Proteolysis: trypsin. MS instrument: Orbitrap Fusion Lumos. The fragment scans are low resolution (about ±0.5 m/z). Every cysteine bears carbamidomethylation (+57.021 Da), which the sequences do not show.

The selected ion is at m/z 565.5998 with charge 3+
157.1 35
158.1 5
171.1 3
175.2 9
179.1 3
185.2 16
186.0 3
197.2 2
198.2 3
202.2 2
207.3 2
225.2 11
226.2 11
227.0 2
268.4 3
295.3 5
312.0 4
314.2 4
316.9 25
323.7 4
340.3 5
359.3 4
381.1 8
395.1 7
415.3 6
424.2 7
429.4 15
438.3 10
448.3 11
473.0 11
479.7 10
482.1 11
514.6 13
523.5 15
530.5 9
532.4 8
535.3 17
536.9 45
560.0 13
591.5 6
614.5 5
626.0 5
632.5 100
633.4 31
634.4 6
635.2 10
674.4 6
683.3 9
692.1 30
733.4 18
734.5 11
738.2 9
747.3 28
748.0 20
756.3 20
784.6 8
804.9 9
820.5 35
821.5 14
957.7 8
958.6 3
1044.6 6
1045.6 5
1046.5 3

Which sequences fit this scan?
SPQNSHSHSTPSSSVR (very strong)

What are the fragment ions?
157.1 is a(2) or y(1)-H2O | 175.2 is y(1) | 185.2 is b(2) | 268.4 is y(5)²⁺ | 295.3 is b(3)-H2O | 316.9 is y(6)²⁺ | 429.4 is b(8)-H2O²⁺ | 438.3 is b(8)²⁺ | 448.3 is y(4) | 479.7 is y(9)²⁺ | 482.1 is b(9)²⁺ | 532.4 is b(10)²⁺ | 535.3 is y(5) | 536.9 is y(15)³⁺ | 560.0 is parent-H2O³⁺ | 591.5 is y(11)²⁺ | 614.5 is y(6)-H2O | 632.5 is y(6) | 633.4 is y(6) 13C | 635.2 is y(12)²⁺ | 692.1 is y(13)²⁺ | 733.4 is y(7) | 734.5 is y(7) 13C | 756.3 is y(14)²⁺ | 820.5 is y(8) | 821.5 is y(8) 13C | 957.7 is y(9) | 958.6 is y(9) 13C | 1044.6 is y(10)

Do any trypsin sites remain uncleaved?
The peptide contains none.

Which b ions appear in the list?
b2, b8, b9 and b10.